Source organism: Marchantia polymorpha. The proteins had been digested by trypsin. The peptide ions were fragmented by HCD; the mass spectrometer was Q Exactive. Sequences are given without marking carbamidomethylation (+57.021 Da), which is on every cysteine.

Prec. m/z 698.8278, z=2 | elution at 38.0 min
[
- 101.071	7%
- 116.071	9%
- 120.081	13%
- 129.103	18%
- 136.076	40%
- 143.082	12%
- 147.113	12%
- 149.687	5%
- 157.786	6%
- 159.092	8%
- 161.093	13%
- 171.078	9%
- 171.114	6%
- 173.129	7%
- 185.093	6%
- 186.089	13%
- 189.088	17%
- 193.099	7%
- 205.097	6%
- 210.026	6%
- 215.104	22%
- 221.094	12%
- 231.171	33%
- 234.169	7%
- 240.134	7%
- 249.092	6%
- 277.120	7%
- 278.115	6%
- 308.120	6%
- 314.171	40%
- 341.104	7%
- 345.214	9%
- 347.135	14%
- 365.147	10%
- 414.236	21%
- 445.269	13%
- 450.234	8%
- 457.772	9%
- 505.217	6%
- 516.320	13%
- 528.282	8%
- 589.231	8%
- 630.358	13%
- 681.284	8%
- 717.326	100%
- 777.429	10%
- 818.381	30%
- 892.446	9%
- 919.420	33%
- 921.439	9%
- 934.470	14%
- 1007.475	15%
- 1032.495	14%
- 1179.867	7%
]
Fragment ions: y1-H2O (129.103) | imm(Y) (136.076) | y1 (147.113) | a2 (193.099) | b2 (221.094) | b3 (278.115) | b4-H2O (347.135) | b4 (365.147) | y6 (717.326) | y7 (818.381) | y8 (919.420)
Peptide call: YGGSLTTPPCSEK
Confidence: 99%
Mods: only the fixed ones | Theoretical neutral mass: 1395.6340 Da | Precursor error: +5.0 ppm | Protein: Carbonic anhydrase (AXG93_2891s1230, A0A176WM23) | Position in protein: 206-218 | Protein's organism: Marchantia polymorpha